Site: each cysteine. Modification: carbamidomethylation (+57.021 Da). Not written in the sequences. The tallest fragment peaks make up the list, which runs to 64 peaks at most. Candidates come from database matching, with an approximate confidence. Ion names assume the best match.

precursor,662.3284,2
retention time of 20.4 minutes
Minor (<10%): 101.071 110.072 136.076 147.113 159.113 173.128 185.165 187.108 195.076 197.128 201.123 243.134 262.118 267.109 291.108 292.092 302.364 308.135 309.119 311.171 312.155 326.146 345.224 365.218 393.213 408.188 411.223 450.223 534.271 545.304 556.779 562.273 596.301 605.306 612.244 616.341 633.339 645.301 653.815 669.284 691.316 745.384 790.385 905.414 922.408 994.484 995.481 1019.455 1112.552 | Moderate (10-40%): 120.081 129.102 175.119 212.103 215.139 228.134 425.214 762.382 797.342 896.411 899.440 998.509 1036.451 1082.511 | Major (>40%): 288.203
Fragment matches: {"175.119": "y1", "288.203": "y2", "534.271": "y4", "633.339": "y5", "762.382": "y6", "899.440": "y7", "450.223": "y7++", "998.509": "y8", "1112.552": "y9", "556.779": "y9++", "605.306": "y10++", "212.103": "b2", "326.146": "b3", "425.214": "b4", "562.273": "b5", "691.316": "b6", "790.385": "b7", "1036.451": "b9", "596.301": "y10-H2O++", "195.076": "b2-NH3", "308.135": "b3-H2O", "309.119": "b3-NH3", "408.188": "b4-NH3", "653.815": "p-NH3++", "267.109": "internal HE", "311.171": "internal PNV", "110.072": "H immonium"}
Ranked matches:
* NPNVHEVMDIR [confident, 99%]
Modified residues: none; Formula: C55H90N18O18S; Calculated mass: 1322.6401 Da; Matched intensity: 54%; Bonds covered: 9 of 10; Neutral mass: 1322.642 Da

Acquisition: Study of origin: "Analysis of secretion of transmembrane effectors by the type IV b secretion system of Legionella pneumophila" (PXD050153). Sample species: Legionella pneumophila. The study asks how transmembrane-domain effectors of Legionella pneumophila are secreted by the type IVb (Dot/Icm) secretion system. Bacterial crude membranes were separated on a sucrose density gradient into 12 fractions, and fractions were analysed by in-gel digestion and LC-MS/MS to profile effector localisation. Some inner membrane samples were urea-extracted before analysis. Sucrose gradient membrane fractionation into 12 fractions, optional 8 M urea extraction, SDS-PAGE, in-gel trypsin/chymotrypsin digestion; Easy-nLC 1200 reversed phase 57 or 87 min gradient, Q Exactive HF data-dependent HCD. Enzyme: trypsin. Frag. method: HCD.